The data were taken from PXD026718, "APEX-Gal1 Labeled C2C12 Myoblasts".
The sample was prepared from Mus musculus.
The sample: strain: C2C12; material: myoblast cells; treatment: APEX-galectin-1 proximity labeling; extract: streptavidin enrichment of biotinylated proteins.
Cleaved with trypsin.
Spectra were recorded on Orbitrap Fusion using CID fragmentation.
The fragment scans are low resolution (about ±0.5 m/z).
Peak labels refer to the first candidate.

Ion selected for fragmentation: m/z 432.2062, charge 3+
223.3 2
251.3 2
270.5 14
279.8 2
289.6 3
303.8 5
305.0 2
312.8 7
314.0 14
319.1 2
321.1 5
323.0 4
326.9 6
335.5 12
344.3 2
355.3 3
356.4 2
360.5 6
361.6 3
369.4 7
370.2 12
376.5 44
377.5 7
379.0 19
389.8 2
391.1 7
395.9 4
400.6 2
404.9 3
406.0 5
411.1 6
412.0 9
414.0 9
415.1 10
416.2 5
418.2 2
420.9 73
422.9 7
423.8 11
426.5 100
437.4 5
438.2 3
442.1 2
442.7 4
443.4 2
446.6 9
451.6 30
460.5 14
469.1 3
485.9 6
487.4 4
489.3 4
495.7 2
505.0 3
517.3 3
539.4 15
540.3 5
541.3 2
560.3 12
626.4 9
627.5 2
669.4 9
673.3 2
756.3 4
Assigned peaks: 426.5 [precursor-H2O 3+], 376.5 [y1], 451.6 [b8-H2O 2+ or b8-NH3 2+], 379.0 [b7 2+ or y8 3+], 539.4 [y2], 460.5 [b8 2+], 270.5 [y2 2+], 314.0 [y3 2+], 335.5 [b6 2+], 669.4 [b6], 626.4 [y3], 377.5 [y1 isotope], 540.3 [y2 isotope], 756.3 [b7], 627.5 [y3 isotope]
Peptide: C[Carbamidomethyl]HEGGQSYK[TMT6plex] (90%)
PTMs: carbamidomethylation on C1 and a TMT 6/10/11-plex tag on K9
Molecular formula: C51[13C]4H84N15[15N]O18S
Calculated mass: 1293.5975 Da
Error: -0.5 ppm
Matched intensity: 50%
Source protein: Fibronectin (Fn1, P11276)
Protein positions: 142-150
Taxon: Mus musculus
Order not shown by the fragments: C1-Q6